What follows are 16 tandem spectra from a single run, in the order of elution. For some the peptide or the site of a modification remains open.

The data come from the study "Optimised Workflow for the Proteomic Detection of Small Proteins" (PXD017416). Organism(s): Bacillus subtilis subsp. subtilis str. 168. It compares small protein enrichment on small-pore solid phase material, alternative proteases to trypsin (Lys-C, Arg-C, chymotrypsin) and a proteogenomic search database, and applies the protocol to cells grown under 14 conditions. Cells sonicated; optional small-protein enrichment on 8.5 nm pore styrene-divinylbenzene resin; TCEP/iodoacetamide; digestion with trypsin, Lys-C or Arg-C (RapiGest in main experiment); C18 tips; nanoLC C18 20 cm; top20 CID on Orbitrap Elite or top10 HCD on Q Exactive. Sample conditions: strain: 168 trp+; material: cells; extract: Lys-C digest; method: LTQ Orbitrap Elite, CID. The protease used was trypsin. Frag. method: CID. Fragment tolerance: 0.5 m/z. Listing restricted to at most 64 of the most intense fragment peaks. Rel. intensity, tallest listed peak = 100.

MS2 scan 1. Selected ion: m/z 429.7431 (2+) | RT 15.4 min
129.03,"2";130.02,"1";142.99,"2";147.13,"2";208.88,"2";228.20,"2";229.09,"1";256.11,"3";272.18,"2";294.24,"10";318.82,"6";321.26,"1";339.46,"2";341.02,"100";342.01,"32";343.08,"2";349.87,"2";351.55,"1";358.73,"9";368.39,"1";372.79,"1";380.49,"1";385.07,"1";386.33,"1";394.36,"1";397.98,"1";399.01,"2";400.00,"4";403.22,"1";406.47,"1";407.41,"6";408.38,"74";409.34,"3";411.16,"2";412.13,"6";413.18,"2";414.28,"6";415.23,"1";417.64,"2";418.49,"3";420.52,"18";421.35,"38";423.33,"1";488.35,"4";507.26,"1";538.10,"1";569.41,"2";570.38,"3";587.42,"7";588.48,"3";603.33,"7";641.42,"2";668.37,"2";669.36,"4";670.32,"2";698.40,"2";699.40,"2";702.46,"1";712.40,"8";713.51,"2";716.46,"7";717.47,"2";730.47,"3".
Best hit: (+43.01)-VEVRNAK
Reliability: 0.80
Measured neutral mass: 857.472 Da
Interpreted peaks: 147.13 (y1); 488.35 (y4); 587.42 (y5); 294.24 (y5++); 716.46 (y6); 358.73 (y6++); 142.99 (b1); 712.40 (b6); 570.38 (y5-NH3); 420.52 (p-H2O++); 588.48 (y5 13C); 713.51 (b6 13C); 717.47 (y6 13C)

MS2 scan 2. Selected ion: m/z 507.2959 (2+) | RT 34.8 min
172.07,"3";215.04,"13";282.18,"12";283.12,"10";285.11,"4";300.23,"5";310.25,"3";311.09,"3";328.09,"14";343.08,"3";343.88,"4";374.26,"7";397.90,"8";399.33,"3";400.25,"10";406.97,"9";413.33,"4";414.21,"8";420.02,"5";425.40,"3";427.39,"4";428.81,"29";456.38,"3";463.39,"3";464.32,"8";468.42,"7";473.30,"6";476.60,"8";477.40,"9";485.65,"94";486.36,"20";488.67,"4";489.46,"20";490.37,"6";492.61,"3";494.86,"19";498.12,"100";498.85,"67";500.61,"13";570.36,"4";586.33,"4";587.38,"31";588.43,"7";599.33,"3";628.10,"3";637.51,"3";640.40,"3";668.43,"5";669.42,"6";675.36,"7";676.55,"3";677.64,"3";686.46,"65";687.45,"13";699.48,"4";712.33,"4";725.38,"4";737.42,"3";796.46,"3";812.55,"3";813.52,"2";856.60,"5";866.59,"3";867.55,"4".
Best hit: (+43.01)-NGIVNVRAK
Reliability: 0.85
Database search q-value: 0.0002; Source protein: Chaperone protein DnaK (dnaK, P17820); Position in protein: 451-459; Measured neutral mass: 1012.577 Da; Order not shown by the fragments: none
Interpreted peaks: 374.26 (y3); 473.30 (y4); 587.38 (y5); 686.46 (y6); 400.25 (y7++); 856.60 (y8); 428.81 (y8++); 215.04 (b2); 328.09 (b3); 640.40 (b6); 796.46 (b7); 867.55 (b8); 456.38 (y4-NH3); 570.36 (y5-NH3); 668.43 (y6-H2O); 669.42 (y6-NH3); 310.25 (b3-H2O); 311.09 (b3-NH3); 300.23 (a3); 498.12 (p-H2O++); 588.43 (y5 13C); 687.45 (y6 13C)

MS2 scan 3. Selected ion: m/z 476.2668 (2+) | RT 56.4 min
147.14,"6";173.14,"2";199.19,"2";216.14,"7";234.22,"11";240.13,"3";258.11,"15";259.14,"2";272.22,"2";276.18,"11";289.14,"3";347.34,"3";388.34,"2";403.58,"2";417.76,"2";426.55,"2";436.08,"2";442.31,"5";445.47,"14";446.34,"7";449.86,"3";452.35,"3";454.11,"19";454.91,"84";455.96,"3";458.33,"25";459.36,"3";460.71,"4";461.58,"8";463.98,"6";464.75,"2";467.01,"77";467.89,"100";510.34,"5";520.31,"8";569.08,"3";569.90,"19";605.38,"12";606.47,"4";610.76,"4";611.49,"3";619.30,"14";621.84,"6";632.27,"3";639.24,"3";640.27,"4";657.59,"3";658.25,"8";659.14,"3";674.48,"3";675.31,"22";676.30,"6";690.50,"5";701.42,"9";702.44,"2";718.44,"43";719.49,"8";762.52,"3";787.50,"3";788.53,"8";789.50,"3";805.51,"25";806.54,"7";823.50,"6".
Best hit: (+43.01)-IREYISK
Reliability: 0.85
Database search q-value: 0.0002; Source protein: Small ribosomal subunit protein uS3 (rpsC, P21465); Position in protein: 38-44; Measured neutral mass: 950.519 Da; Order not shown by the fragments: I1-E3
Interpreted peaks: 147.14 (y1); 234.22 (y2); 347.34 (y3); 510.34 (y4); 442.31 (b3); 605.38 (b4); 718.44 (b5); 805.51 (b6); 701.42 (b5-NH3); 787.50 (b6-H2O); 788.53 (b6-NH3); 467.01 (p-H2O++); 606.47 (b4 13C); 702.44 (b5-NH3 13C); 719.49 (b5 13C); 789.50 (b6-NH3 13C); 806.54 (b6 13C)

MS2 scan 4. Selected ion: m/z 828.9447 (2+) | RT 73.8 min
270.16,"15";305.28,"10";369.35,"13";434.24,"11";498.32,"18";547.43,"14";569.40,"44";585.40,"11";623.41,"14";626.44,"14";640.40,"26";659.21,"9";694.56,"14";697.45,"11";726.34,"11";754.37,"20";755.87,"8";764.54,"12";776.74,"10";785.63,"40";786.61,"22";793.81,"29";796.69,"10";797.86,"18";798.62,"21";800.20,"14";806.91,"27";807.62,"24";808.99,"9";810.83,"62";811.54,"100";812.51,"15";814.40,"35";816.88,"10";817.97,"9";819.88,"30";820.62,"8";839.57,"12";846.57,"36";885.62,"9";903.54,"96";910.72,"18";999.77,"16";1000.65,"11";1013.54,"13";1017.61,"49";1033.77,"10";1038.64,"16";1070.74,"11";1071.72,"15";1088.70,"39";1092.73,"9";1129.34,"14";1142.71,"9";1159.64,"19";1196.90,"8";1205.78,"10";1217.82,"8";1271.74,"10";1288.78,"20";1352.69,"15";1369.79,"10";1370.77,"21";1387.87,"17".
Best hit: (+57.02)-IVVEAANGPTTLEGTK
Reliability: 0.70
Measured neutral mass: 1655.875 Da
Interpreted peaks: 305.28 (y3); 434.24 (y4); 547.43 (y5); 846.57 (y8); 903.54 (y9); 1017.61 (y10); 1088.70 (y11); 1159.64 (y12); 1288.78 (y13); 1387.87 (y14); 694.56 (y14++); 270.16 (b2); 369.35 (b3); 498.32 (b4); 569.40 (b5); 640.40 (b6); 754.37 (b7); 811.54 (b8); 1352.69 (b13); 1369.79 (y14-H2O); 1370.77 (y14-NH3); 1092.73 (b11-H2O); 1205.78 (b12-H2O); 819.88 (p-H2O++); 812.51 (b8 13C)

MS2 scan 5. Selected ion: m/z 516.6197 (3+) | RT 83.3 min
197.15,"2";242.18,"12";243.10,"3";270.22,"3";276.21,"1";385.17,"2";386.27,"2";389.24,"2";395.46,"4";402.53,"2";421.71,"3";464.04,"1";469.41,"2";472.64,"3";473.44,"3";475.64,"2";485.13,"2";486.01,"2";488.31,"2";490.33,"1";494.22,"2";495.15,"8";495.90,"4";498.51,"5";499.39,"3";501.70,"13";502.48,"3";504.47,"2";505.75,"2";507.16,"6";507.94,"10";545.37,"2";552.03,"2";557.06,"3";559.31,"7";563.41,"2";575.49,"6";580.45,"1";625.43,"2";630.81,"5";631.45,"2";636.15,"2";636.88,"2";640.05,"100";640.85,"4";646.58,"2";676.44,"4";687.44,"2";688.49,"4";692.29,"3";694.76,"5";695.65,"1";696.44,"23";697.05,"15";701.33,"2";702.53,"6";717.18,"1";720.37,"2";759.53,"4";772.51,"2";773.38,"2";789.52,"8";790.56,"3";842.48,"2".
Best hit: (+57.02)-VIERFSAEGIIEK
Reliability: 0.85
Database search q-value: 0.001; Source protein: Heme-degrading monooxygenase HmoA (hmoA, O31534); Position in protein: 18-30; Measured neutral mass: 1546.837 Da; Order not shown by the fragments: R4-F5, E8-K13
Interpreted peaks: 688.49 (y6); 759.53 (y7); 575.49 (y10++); 640.05 (y11++); 696.44 (y12++); 270.22 (b2); 702.53 (b5); 789.52 (b6); 395.46 (b6++); 242.18 (a2); 790.56 (b6 13C)

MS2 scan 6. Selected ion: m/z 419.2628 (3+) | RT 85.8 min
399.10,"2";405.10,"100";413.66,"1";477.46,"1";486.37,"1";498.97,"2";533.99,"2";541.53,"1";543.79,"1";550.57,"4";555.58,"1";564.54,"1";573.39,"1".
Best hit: (+43.01)-LKREIAEILK
Reliability: 0.35
Measured neutral mass: 1254.767 Da
Interpreted peaks: 550.57 (y9++); 498.97 (b8++)

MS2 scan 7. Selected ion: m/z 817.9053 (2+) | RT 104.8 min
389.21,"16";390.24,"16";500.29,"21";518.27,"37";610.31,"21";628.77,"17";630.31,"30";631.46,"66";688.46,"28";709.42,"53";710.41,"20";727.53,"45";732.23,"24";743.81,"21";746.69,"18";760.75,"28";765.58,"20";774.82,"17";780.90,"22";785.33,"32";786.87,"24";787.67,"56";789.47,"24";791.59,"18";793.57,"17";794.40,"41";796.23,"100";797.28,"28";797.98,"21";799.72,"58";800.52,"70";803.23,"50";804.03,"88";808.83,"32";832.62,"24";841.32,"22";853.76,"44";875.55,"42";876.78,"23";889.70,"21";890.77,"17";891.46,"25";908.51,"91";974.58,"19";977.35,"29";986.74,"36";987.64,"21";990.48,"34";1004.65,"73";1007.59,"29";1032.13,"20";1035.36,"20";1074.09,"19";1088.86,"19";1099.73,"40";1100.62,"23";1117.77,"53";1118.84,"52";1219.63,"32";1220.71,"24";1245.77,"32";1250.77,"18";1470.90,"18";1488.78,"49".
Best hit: IATVGDAVNYIQN(+0.98)QQ
Reliability: 0.60
Close rivals: IATVGDAVNYIQNQ(+0.98)Q (prob. 0.35)
These differ only in where the modification sits.
Source protein: Acyl carrier protein (acpA, P80643); Position in protein: 63-77; Measured neutral mass: 1633.796 Da
Interpreted peaks under the best match: 390.24 (y3); 518.27 (y4); 631.46 (y5); 794.40 (y6); 908.51 (y7); 1007.59 (y8); 1250.77 (y11); 727.53 (b8); 1004.65 (b10); 1117.77 (b11); 1245.77 (b12); 1488.78 (b14); 500.29 (y4-H2O); 891.46 (y7-NH3); 1099.73 (b11-H2O); 1470.90 (b14-H2O); 808.83 (p-H2O++); 1100.62 (b11-H2O 13C)

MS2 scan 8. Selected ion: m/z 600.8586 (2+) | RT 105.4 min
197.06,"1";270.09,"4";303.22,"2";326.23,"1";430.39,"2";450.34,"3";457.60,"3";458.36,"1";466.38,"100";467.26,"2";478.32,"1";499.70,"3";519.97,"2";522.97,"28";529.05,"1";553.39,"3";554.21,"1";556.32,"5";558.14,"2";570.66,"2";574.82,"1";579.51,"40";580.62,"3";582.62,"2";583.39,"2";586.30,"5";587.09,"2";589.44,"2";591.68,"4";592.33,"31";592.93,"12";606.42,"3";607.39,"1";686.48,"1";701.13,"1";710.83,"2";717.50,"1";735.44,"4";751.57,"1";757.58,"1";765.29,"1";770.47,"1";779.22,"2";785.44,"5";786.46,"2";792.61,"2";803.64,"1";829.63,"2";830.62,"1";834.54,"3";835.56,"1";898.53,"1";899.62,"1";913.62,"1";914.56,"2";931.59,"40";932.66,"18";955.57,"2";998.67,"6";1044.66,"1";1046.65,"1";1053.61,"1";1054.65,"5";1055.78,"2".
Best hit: (+43.01)-LLPVERFGVK
Reliability: 0.85
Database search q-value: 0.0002; Source protein: Iron-sulfur cluster carrier protein (salA, P50863); Position in protein: 167-176; Measured neutral mass: 1199.703 Da; Order not shown by the fragments: F7-V9
Interpreted peaks: 450.34 (y4); 606.42 (y5); 735.44 (y6); 834.54 (y7); 931.59 (y8); 522.97 (y9++); 270.09 (b2); 466.38 (b4); 1054.65 (b9); 589.44 (y5-NH3); 914.56 (y8-NH3); 592.33 (p-H2O++); 467.26 (b4 13C); 607.39 (y5 13C); 835.56 (y7 13C); 932.66 (y8 13C); 1055.78 (b9 13C)

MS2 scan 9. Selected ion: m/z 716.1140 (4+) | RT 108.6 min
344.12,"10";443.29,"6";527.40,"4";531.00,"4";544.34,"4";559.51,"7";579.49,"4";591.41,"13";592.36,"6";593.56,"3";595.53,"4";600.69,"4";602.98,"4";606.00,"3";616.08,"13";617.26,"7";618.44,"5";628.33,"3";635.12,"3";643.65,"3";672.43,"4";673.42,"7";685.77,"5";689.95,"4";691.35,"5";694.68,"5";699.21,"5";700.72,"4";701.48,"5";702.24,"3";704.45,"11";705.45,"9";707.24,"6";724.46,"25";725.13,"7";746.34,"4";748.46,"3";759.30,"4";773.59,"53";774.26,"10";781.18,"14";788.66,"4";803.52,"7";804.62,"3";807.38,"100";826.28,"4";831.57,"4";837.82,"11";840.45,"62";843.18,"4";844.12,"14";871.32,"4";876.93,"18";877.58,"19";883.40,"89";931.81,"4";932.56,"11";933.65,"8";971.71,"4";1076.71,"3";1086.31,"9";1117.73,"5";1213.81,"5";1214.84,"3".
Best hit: unknown
Measured neutral mass: 2860.427 Da

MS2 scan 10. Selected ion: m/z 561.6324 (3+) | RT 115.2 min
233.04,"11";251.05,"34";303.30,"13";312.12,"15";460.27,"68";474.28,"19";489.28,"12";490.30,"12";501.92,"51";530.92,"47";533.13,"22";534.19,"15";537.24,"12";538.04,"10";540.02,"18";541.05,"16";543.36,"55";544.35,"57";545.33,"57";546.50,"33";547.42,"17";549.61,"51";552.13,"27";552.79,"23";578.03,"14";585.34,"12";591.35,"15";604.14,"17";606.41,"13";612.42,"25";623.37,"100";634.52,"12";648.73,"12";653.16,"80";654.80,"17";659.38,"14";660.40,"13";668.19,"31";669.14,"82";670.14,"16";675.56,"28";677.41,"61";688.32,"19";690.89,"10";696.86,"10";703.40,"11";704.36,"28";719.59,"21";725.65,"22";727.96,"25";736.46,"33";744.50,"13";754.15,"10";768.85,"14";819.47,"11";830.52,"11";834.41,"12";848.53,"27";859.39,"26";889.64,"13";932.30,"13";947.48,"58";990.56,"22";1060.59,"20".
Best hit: IDVSK(+43.01)FDVIYGGAQK
Reliability: 0.75
Close rivals: (+43.01)-IDVSKFDVIYGGAQK (prob. 0.10)
These differ only in where the modification sits.
Measured neutral mass: 1681.875 Da
Interpreted peaks under the best match: 460.27 (y5); 623.37 (y6); 736.46 (y7); 549.61 (y10++); 727.96 (y13++); 848.53 (b7); 947.48 (b8); 474.28 (b8++); 1060.59 (b9); 530.92 (b9++); 612.42 (b10++); 669.14 (b12++); 768.85 (b14++)

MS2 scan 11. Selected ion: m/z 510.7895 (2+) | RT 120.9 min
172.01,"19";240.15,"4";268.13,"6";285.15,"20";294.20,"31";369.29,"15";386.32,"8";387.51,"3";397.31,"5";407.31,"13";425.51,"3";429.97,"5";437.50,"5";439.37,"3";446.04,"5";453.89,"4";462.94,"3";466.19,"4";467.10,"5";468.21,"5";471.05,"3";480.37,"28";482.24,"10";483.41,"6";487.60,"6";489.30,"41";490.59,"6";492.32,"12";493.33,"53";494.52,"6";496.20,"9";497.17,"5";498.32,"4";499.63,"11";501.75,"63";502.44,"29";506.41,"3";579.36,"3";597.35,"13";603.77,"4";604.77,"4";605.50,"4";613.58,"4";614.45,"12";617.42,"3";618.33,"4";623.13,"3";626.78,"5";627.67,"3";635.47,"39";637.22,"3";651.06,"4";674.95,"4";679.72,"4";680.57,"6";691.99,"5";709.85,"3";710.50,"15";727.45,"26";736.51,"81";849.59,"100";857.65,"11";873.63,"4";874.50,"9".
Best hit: (+43.01)-QITEVLFK
Reliability: 0.85
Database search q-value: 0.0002; Source protein: Oligopeptide transport ATP-binding protein OppD (oppD, P24136); Position in protein: 116-123; Measured neutral mass: 1019.564 Da; Order not shown by the fragments: none
Interpreted peaks: 294.20 (y2); 407.31 (y3); 506.41 (y4); 635.47 (y5); 736.51 (y6); 849.59 (y7); 172.01 (b1); 285.15 (b2); 386.32 (b3); 614.45 (b5); 727.45 (b6); 874.50 (b7); 617.42 (y5-H2O); 268.13 (b2-NH3); 597.35 (b5-NH3); 710.50 (b6-NH3); 501.75 (p-H2O++)

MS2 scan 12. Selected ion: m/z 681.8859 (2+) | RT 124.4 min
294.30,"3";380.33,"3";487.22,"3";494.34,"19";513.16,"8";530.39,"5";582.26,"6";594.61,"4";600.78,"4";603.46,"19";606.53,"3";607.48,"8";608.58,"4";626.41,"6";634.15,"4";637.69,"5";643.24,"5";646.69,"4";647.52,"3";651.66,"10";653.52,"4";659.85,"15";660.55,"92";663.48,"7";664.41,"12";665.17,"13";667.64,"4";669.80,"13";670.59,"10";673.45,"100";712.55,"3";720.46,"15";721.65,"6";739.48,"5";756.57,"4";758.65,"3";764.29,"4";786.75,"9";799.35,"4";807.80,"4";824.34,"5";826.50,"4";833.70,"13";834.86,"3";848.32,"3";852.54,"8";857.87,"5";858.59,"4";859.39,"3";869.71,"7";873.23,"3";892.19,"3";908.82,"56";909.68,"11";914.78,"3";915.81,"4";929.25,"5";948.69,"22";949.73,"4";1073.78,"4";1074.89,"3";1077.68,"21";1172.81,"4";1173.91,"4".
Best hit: (+43.01)-NKEDILISLFK
Reliability: 0.85
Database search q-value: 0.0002; Source protein: Fatty acid metabolism regulator protein (fadR, P94548); Position in protein: 49-59; Measured neutral mass: 1361.757 Da; Order not shown by the fragments: S8-L9, F10-K11
Interpreted peaks: 294.30 (y2); 494.34 (y4); 607.48 (y5); 720.46 (y6); 833.70 (y7); 948.69 (y8); 1077.68 (y9); 603.46 (y10++); 530.39 (b4); 756.57 (b6); 513.16 (b4-NH3); 626.41 (b5-NH3); 739.48 (b6-NH3); 852.54 (b7-NH3); 721.65 (y6 13C); 834.86 (y7 13C); 949.73 (y8 13C)

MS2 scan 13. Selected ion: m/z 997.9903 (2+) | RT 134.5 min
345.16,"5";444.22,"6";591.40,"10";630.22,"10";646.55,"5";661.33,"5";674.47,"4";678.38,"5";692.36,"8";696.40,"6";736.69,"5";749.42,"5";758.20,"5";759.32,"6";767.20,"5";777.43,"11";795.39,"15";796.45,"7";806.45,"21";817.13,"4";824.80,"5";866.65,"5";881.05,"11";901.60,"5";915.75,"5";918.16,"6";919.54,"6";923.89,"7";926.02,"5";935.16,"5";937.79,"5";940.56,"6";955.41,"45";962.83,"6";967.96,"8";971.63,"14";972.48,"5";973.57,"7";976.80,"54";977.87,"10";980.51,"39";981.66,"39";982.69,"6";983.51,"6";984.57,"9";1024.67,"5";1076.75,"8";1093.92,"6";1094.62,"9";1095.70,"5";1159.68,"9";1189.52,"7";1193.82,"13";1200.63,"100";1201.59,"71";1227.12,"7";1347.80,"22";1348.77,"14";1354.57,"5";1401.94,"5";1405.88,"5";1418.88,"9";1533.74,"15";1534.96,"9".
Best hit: SFAGVDAFPIALNTN(+0.98)DVDK
Reliability: 0.80
Close rivals: SFAGVDAFPIALN(+0.98)TNDVDK (prob. 0.10)
These differ only in where the modification sits.
Source protein: Bifunctional malic/malolactic enzyme (ytsJ, O34962); Position in protein: 97-115; Measured neutral mass: 1993.966 Da
Interpreted peaks under the best match: 591.40 (y5); 692.36 (y6); 806.45 (y7); 919.54 (y8); 1200.63 (y11); 1347.80 (y12); 1418.88 (y13); 1533.74 (y14); 817.13 (y15++); 881.05 (y17++); 795.39 (b8); 1076.75 (b11); 901.60 (y8-H2O); 973.57 (y9-NH3); 345.16 (b4-H2O); 444.22 (b5-H2O); 630.22 (b7-H2O); 777.43 (b8-H2O); 796.45 (b8 13C); 1201.59 (y11 13C); 1348.77 (y12 13C)

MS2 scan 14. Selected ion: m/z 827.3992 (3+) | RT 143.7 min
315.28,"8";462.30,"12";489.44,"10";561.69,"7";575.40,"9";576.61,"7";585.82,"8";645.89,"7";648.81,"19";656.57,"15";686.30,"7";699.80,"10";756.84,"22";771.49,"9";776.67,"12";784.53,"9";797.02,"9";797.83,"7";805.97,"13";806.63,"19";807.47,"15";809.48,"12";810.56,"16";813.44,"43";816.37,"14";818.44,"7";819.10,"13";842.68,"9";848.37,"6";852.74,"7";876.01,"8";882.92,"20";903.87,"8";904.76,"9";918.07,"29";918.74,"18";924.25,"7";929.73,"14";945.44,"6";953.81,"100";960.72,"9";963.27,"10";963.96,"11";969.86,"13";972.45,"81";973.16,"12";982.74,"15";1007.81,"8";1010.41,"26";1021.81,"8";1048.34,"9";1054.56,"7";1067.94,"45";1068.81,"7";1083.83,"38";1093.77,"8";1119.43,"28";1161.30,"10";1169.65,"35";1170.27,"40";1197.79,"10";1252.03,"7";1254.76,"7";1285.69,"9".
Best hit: (+43.01)-VGFDIAADHPMGPEASWLEVAPK
Reliability: 0.80
Measured neutral mass: 2479.176 Da
Interpreted peaks: 315.28 (y3); 656.57 (y6); 842.68 (y7); 929.73 (y8); 756.84 (y14++); 882.92 (y16++); 918.07 (y17++); 953.81 (y18++); 1010.41 (y19++); 1067.94 (y20++); 1169.65 (y22++); 462.30 (b4); 575.40 (b5); 1197.79 (b11); 1254.76 (b12); 776.67 (b15++); 969.86 (b18++); 1083.83 (b20++); 1119.43 (b21++); 982.74 (y9-H2O); 960.72 (b18-H2O++)

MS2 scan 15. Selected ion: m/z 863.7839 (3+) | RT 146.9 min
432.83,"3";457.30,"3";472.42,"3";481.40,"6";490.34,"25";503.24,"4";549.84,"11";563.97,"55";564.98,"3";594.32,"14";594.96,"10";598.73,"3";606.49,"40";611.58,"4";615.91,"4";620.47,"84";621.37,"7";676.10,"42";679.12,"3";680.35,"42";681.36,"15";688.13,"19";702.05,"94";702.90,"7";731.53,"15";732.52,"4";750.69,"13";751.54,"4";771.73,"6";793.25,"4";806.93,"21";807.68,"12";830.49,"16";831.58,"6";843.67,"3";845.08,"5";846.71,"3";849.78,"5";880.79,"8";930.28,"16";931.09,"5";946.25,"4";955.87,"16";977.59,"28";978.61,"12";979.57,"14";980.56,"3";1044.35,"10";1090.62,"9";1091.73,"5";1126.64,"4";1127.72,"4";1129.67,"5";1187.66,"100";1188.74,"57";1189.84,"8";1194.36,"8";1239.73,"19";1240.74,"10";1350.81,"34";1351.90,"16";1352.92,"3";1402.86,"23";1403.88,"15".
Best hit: (+43.01)-ETRLHPSDFIYPIFVVEGLEGK
Reliability: 0.80
Measured neutral mass: 2588.330 Da
Interpreted peaks: 503.24 (y5); 731.53 (y7); 830.49 (y8); 977.59 (y9); 1090.62 (y10); 1187.66 (y11); 594.32 (y11++); 1350.81 (y12); 676.10 (y12++); 955.87 (y17++); 680.35 (b5); 432.83 (b7++); 979.57 (b8); 490.34 (b8++); 1126.64 (b9); 563.97 (b9++); 1239.73 (b10); 1402.86 (b11); 702.05 (b11++); 750.69 (b12++); 806.93 (b13++); 930.28 (b15++); 1044.35 (b17++); 620.47 (b10++ or b15+++); 681.36 (b5 13C); 831.58 (y8 13C); 978.61 (y9 13C); 980.56 (b8 13C); 1091.73 (y10 13C); 1127.72 (b9 13C); 1188.74 (y11 13C); 1240.74 (b10 13C); 1351.90 (y12 13C); 1403.88 (b11 13C)

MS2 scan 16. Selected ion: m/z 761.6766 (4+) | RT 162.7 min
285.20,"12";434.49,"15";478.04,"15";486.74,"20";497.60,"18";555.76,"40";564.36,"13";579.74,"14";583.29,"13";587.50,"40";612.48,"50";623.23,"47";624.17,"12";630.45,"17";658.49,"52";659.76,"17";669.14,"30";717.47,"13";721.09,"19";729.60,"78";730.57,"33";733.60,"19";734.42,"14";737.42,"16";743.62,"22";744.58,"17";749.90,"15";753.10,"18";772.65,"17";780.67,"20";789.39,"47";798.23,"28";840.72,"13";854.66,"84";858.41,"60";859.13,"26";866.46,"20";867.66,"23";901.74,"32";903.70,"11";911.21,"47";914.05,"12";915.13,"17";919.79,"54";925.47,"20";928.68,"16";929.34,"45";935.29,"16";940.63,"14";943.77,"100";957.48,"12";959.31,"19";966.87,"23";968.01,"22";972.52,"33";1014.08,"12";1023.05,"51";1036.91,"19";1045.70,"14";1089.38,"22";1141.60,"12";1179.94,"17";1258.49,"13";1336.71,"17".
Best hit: unidentified
Measured neutral mass: 3042.677 Da